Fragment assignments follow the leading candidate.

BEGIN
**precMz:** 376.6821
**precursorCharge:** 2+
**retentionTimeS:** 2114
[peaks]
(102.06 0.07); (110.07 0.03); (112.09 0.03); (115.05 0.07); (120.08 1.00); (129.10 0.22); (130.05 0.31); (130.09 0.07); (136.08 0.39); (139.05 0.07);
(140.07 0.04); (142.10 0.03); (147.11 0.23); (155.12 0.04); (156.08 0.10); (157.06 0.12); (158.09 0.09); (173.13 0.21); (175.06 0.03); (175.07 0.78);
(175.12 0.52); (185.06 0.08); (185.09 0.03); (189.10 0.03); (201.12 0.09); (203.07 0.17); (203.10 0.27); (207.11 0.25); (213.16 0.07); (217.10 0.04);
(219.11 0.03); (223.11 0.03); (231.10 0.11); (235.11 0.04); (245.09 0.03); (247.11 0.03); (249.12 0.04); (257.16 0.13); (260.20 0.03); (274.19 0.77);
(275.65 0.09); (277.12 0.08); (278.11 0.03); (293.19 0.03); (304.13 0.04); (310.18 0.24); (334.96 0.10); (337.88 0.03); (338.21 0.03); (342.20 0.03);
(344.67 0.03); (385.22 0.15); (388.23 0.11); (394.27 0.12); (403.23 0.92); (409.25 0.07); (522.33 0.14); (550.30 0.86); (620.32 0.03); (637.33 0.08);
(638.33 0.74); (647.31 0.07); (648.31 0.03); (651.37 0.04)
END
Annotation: no ion series assigned
Candidate peptides: no confident match

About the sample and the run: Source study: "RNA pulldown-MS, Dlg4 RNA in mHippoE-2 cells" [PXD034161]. The sample under study is from Mus musculus. Sample details: strain: mHippoE-2; material: hippocampal cell line lysate; extract: RNA pulldown, streptavidin-agarose, biotin elution. The proteins were cleaved with trypsin. Instrument of acquisition: Q Exactive HF.